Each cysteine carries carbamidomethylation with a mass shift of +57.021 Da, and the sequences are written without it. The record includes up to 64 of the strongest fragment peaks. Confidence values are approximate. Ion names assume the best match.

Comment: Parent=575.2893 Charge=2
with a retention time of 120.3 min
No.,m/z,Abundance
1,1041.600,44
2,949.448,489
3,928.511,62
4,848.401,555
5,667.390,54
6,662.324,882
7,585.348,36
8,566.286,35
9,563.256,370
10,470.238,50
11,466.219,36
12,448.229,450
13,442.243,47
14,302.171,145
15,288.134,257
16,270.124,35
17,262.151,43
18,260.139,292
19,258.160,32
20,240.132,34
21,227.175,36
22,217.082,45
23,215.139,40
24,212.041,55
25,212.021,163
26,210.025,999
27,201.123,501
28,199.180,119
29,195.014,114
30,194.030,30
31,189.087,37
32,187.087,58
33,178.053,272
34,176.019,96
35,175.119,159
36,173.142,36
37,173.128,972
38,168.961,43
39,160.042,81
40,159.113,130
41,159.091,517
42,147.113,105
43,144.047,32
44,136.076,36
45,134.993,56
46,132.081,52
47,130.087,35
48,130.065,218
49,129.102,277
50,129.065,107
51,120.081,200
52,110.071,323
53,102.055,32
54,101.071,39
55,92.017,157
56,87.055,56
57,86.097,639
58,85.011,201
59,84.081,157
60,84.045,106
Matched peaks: 159.091 [imm. W], 173.128 [a2+], 175.119 [y1+], 201.123 [b2+], 260.139 [internal TW-CO], 262.151 [y2+], 270.124 [internal TW-H2O], 288.134 [internal TW], 302.171 [b3+], 448.229 [y3+], 466.219 [y7-H2O++], 470.238 [b4-H2O+], 563.256 [y4+], 566.286 [precursor-H2O++], 662.324 [y5+], 848.401 [y6+], 949.448 [y7+]
ID: TVTWVDWSR 0.90
Precursor mass error: +2.3 ppm
Intensity explained: 51%
Observed mass: 1148.564 Da
Order not shown by the fragments: T1-V2

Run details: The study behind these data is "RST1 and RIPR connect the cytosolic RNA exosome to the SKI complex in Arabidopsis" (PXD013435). The specimen is from Arabidopsis thaliana. The sample: strain: Col-0; material: flower buds. For digestion, trypsin was used. Which instrument? Q Exactive.